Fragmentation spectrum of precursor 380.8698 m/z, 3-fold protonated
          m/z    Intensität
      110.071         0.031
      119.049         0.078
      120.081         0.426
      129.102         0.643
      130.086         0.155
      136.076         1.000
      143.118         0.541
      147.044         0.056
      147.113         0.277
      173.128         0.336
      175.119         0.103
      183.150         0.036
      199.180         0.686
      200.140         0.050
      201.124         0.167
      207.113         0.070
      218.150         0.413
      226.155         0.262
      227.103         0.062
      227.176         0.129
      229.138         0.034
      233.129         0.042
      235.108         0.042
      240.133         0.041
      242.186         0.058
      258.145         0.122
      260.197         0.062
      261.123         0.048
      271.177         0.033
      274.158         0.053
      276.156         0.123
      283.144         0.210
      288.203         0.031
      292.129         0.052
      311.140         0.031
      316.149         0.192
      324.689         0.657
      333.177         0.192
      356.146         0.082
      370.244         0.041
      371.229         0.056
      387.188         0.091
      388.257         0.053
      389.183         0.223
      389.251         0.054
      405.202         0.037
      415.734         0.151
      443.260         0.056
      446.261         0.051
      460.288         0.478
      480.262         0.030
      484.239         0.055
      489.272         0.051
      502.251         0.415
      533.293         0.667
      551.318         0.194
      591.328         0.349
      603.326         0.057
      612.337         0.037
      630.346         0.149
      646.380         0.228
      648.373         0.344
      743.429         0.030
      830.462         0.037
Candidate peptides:
#1 YFSLKPEEK [0.99]
Calculated mass: 1139.5863 Da; Precursor mass error: +1.1 ppm; Intensity explained: 36%; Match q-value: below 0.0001; Source protein: CD2-associated protein (CD2AP, Q9Y5K6); Stretches of unproven order: none
Peak annotations:
147.11 y1
276.16 y2
405.20 y3
502.25 y4
630.35 y5
743.43 y6
830.46 y7
415.73 y7++
489.27 y8++
311.14 b2
129.10 y1-H2O
130.09 y1-NH3
258.15 y2-H2O
387.19 y3-H2O
484.24 y4-H2O
612.34 y5-H2O
480.26 y8-H2O++
283.14 a2
356.15 internal PEE
120.08 imm. F
136.08 imm. Y

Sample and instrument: Species in the dataset: Homo sapiens and Mus musculus. Recorded for this sample: material: pancreatic islets. Digestion of the proteins employed trypsin. Fragmentation was carried out by HCD, with Q Exactive as the instrument.